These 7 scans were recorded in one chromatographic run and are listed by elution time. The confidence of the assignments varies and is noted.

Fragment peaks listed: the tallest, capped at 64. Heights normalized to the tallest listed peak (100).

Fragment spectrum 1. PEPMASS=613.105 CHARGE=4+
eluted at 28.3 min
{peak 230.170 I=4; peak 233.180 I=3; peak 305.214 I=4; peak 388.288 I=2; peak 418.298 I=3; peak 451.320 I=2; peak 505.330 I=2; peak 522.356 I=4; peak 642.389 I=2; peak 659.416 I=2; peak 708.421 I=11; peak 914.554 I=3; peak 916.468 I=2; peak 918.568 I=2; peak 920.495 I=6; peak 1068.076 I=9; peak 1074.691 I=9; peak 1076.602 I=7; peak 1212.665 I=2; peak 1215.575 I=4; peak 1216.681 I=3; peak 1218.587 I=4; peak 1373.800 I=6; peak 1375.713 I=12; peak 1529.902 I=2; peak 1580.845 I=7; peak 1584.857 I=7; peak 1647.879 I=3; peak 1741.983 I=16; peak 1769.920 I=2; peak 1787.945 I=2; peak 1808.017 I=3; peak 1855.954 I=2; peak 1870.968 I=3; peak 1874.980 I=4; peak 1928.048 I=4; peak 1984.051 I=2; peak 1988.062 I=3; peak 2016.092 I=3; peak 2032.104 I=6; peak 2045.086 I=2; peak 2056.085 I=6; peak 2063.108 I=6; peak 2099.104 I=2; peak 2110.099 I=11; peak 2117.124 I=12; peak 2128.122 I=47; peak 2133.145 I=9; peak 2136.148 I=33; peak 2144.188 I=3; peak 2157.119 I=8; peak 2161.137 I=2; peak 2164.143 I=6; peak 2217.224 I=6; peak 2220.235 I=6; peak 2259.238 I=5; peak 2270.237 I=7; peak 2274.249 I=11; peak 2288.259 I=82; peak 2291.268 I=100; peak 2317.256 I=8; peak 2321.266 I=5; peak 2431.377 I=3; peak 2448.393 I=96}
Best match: [TMTpro]-LSHK[TMTpro]PSDRPN[Deamidated]GEAK[TMTpro]
Assignment confidence: probable
Residues the ladder does not order: P5-D7, P9-N10, G11-E12
Fragment assignments: 1741.983 -> b10, 1375.713 -> y10, 708.421 -> y4, 1074.691 -> b4, 1076.602 -> y7, 1373.800 -> b7, 920.495 -> y6, 2032.104 -> y13, 1928.048 -> b12, 522.356 -> y2, 305.214 -> cleaved tag, 418.298 -> b1, 1808.017 -> y11, 451.320 -> y1, 505.330 -> b2, 642.389 -> b3, 1529.902 -> b8

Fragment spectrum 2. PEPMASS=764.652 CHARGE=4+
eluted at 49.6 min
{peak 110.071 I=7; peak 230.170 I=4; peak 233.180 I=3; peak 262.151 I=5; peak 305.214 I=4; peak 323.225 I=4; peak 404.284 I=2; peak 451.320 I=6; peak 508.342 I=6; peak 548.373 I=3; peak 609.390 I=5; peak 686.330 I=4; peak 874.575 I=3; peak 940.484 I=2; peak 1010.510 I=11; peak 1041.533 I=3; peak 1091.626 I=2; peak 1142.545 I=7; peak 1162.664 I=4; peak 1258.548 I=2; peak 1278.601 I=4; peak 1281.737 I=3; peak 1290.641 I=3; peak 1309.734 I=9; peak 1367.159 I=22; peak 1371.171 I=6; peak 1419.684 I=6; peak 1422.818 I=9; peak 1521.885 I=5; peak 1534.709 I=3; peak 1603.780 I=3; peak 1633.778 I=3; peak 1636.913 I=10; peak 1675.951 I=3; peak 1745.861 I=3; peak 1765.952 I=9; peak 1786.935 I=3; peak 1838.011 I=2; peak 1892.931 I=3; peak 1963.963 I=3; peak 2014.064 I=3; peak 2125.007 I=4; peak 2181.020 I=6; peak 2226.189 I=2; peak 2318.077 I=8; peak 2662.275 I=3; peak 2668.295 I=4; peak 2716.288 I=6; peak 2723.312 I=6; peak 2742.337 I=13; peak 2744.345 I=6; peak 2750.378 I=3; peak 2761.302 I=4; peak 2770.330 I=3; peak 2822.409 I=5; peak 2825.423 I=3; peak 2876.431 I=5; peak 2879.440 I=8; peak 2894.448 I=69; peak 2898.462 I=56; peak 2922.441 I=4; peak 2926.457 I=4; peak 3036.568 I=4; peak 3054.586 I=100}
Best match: no peptide assigned

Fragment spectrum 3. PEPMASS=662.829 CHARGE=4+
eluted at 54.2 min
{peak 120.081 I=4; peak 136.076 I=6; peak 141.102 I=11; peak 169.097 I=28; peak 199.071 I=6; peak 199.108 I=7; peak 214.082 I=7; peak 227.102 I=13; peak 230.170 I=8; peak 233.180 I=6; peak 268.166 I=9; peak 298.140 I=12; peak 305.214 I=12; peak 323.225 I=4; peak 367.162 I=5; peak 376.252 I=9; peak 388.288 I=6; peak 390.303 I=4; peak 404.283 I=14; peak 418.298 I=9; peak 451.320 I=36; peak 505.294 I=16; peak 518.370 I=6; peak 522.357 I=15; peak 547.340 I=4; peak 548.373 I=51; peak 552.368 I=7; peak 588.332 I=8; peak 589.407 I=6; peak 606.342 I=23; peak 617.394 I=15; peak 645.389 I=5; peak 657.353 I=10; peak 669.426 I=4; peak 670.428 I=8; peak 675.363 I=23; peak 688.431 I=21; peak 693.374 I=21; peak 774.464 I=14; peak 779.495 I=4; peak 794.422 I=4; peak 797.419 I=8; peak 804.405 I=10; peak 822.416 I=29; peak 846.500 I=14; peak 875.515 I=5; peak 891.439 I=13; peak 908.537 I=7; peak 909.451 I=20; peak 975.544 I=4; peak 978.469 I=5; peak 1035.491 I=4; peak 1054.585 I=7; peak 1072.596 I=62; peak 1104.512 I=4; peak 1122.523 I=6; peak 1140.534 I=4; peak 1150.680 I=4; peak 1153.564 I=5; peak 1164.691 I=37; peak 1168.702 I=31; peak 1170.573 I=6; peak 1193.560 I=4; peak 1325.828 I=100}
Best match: [TMTpro]-AETSESSGSAPAVPEASAS[Phospho]PK[TMTpro]
Assignment confidence: secure
Residues the ladder does not order: S7-S9, A10-V13, P14-S19
Fragment assignments: 1072.596 -> y8-H3PO4, 548.373 -> y2, 451.320 -> y1, 822.416 -> b5, 169.097 -> int(AP), 606.342 -> b3, 675.363 -> b4-H2O, 688.431 -> y4-H3PO4, 693.374 -> b4, 909.451 -> b6, 505.294 -> b2, 617.394 -> y3-H3PO4, 846.500 -> y6-H3PO4, 227.102 -> int(PE), 891.439 -> b6-H2O, 305.214 -> cleaved tag, 298.140 -> int(PEA), 141.102 -> int(AP-CO), 804.405 -> b5-H2O, 268.166 -> int(PAV), 376.252 -> b1, 588.332 -> b3-H2O, 199.108 -> int(PE-CO), 1170.573 -> y8, 1122.523 -> b9-H2O, 978.469 -> y17^2, 1193.560 -> b10-H2O, 1140.534 -> b9, 975.544 -> y7-H3PO4, 1035.491 -> b8-H2O, 794.422 -> a5

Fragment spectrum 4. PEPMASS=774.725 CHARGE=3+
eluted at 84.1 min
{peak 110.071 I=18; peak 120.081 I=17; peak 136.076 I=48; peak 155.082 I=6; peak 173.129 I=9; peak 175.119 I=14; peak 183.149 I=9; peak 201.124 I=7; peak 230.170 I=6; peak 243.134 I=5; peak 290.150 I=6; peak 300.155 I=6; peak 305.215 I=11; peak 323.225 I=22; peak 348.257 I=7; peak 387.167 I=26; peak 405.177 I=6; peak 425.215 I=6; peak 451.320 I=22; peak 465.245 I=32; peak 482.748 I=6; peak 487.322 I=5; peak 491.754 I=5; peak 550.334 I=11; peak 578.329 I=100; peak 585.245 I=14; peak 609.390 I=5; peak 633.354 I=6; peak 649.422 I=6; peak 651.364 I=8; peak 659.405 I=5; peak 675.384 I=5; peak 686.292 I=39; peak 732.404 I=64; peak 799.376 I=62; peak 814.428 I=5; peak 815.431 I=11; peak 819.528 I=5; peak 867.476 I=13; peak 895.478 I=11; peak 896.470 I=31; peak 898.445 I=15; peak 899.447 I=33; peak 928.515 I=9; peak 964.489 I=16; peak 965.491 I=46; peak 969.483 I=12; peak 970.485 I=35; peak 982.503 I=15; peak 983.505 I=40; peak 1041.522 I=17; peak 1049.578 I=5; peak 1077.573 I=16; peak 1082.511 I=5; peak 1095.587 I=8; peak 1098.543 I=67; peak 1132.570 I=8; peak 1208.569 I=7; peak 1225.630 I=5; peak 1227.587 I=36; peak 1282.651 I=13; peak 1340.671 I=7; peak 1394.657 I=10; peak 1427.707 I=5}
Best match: [TMTpro]-C[Carbamidomethyl]LPGYSLEGAAVLTC[Carbamidomethyl]YSR at M+1
Assignment confidence: secure
Residues the ladder does not order: Y5-S6, E8-A10, Y16-S17
Fragment assignments: 578.329 -> b2, 732.404 -> b4, 799.376 -> y6, 136.076 -> immonium Y, 965.491 -> b6-H2O iso1, 983.505 -> b6 iso1, 686.292 -> y5, 970.485 -> y8 iso1, 899.447 -> y7 iso1, 465.245 -> b1, 1077.573 -> b7-H2O, 964.489 -> b6-H2O, 982.503 -> b6, 898.445 -> y7, 585.245 -> y4, 175.119 -> y1, 969.483 -> y8, 550.334 -> a2, 305.215 -> cleaved tag, 173.129 -> int(SL-CO), 1095.587 -> b7, 201.124 -> int(SL), 1208.569 -> y11-H2O, 155.082 -> int(PG), 300.155 -> int(LEG), 405.177 -> int(PGYS), 425.215 -> y3, 675.384 -> b3, 243.134 -> int(LE)

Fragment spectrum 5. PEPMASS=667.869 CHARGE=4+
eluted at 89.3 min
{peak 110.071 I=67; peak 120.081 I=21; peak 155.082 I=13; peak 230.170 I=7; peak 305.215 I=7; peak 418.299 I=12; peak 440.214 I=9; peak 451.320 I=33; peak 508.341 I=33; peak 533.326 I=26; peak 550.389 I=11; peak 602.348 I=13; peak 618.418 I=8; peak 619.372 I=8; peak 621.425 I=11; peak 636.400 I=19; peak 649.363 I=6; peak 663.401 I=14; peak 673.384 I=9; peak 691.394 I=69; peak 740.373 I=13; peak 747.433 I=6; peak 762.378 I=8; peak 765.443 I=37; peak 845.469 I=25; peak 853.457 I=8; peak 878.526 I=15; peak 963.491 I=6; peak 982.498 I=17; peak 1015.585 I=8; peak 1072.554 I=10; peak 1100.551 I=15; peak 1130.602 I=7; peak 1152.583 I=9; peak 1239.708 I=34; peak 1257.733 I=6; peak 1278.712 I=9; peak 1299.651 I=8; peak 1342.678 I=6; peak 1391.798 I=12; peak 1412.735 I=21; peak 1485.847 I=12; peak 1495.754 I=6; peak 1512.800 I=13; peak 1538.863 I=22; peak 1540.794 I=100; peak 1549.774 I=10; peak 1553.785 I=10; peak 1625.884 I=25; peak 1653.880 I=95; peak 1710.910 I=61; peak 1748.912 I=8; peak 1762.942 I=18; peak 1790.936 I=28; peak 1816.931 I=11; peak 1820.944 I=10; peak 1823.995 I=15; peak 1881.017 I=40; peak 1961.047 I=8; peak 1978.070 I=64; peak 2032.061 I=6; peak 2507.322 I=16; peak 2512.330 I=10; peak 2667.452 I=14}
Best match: [TMTpro]-IDSAPGLGDFLQLHIEQGK[TMTpro], carrying a sodium ion in place of a proton (+21.982 Da) at an undetermined site
Assignment confidence: probable
Fragment assignments: 1540.794 -> b12, 1653.880 -> b13, 691.394 -> b4, 110.071 -> immonium H, 1978.070 -> y15, 1710.910 -> y12, 1881.017 -> y14, 765.443 -> y4, 1239.708 -> y8-NH3, 451.320 -> y1, 508.341 -> y2, 1790.936 -> b14, 533.326 -> b2, 845.469 -> b6, 1625.884 -> a13, 120.081 -> immonium F, 1412.735 -> b11, 636.400 -> y3, 1762.942 -> a14, 878.526 -> y5, 1823.995 -> y13, 663.401 -> a4, 602.348 -> b3-H2O, 155.082 -> int(PG), 1512.800 -> a12, 418.299 -> b1, 1072.554 -> b17-NH3^2, 673.384 -> b4-H2O, 1152.583 -> b9, 1961.047 -> y15-NH3, 619.372 -> y3-NH3, 1299.651 -> b10, 305.215 -> cleaved tag, 747.433 -> y4-H2O

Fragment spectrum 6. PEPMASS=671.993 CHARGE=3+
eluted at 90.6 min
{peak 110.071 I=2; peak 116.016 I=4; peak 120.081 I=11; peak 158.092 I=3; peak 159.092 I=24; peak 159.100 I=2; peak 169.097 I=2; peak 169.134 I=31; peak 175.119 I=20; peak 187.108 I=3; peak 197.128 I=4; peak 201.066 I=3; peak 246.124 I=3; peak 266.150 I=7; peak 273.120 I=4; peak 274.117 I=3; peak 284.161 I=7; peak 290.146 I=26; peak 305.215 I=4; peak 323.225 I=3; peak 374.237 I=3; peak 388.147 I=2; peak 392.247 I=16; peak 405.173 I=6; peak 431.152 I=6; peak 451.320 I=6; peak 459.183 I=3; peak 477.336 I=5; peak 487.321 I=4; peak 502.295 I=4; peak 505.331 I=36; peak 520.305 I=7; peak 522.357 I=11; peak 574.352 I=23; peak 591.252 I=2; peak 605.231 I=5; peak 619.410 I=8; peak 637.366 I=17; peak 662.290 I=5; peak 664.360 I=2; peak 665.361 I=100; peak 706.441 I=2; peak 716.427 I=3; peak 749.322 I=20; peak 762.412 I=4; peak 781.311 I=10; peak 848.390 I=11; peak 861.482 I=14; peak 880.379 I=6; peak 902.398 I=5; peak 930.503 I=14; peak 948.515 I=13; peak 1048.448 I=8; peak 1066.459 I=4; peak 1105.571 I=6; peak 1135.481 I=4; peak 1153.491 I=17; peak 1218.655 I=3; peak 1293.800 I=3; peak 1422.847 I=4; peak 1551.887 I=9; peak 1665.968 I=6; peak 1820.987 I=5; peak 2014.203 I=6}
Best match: [TMTpro]-SLC[Carbamidomethyl]PVSW[Dioxidation]VSAWDDR
Assignment confidence: probable
Residues the ladder does not order: none
Fragment assignments: 665.361 -> b3, 505.331 -> b2, 169.134 -> int(PV-CO), 290.146 -> y2, 159.092 -> immonium W, 175.119 -> y1, 749.322 -> y6, 1153.491 -> y9, 637.366 -> a3, 392.247 -> b1, 930.503 -> b6-H2O, 861.482 -> b5, 948.515 -> b6, 848.390 -> y7, 1048.448 -> y8-H2O, 284.161 -> int(PVS), 266.150 -> int(PVS-H2O), 405.173 -> y3, 662.290 -> y5, 477.336 -> a2, 1066.459 -> y8, 1135.481 -> y9-H2O, 487.321 -> b2-H2O, 197.128 -> int(PV), 273.120 -> y2-NH3, 305.215 -> cleaved tag, 762.412 -> b4, 187.108 -> int(VS), 158.092 -> y1-NH3, 591.252 -> y4, 388.147 -> y3-NH3, 169.097 -> int(VS-H2O)

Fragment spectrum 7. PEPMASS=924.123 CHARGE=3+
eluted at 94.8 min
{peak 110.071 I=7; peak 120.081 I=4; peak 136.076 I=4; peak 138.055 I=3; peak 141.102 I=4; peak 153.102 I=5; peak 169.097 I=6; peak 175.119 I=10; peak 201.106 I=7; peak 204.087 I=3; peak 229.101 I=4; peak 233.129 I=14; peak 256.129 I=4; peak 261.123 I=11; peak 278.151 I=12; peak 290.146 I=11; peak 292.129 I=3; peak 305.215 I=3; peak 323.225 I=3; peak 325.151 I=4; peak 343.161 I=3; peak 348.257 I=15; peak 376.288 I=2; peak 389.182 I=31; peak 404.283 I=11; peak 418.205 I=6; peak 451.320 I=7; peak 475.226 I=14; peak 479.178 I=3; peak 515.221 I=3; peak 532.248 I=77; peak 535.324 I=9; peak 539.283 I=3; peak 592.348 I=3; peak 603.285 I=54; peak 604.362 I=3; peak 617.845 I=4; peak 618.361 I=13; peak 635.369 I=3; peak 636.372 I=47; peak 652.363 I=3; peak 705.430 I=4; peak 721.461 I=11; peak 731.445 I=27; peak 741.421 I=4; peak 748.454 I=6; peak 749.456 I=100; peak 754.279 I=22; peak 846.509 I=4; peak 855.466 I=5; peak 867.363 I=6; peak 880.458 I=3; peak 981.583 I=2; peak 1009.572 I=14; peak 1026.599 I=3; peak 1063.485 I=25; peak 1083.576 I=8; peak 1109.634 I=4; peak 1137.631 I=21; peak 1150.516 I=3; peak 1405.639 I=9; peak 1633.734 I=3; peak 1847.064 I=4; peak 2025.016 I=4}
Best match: [TMTpro]-VMTIPYQPMPASSPVIC[Trioxidation]AGGQDR
Assignment confidence: probable
Residues the ladder does not order: P8-M9, P10-S12, P14-V15
Fragment assignments: 749.456 -> b4, 532.248 -> y5, 603.285 -> y6, 636.372 -> b3, 389.182 -> int(PYQ), 731.445 -> b4-H2O, 1063.485 -> y10, 754.279 -> y7, 1137.631 -> b7, 475.226 -> y4, 1009.572 -> b6, 233.129 -> int(PY-CO), 618.361 -> b3-H2O, 290.146 -> y2, 721.461 -> a4, 404.283 -> b1, 261.123 -> int(PY), 175.119 -> y1, 535.324 -> b2, 1405.639 -> y14, 201.106 -> int(PM-CO), 418.205 -> y3, 867.363 -> y8, 169.097 -> int(PA), 229.101 -> int(PM), 846.509 -> b5, 256.129 -> int(PAS), 1109.634 -> a7, 141.102 -> int(PA-CO), 136.076 -> immonium Y, 343.161 -> int(PASS), 292.129 -> int(YQ), 305.215 -> cleaved tag, 515.221 -> y5-NH3, 539.283 -> int(PASSPV), 1150.516 -> y11, 1633.734 -> y16, 376.288 -> a1, 981.583 -> a6

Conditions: The biological source of the sample is Rattus norvegicus. Sample conditions: material: hippocampus; time: aged (70 weeks old at start); tmt mix: ethanol gavage and water gavage rats; fraction: 8. The proteins were cleaved with trypsin. The experiment used Q Exactive HF as its mass spectrometer.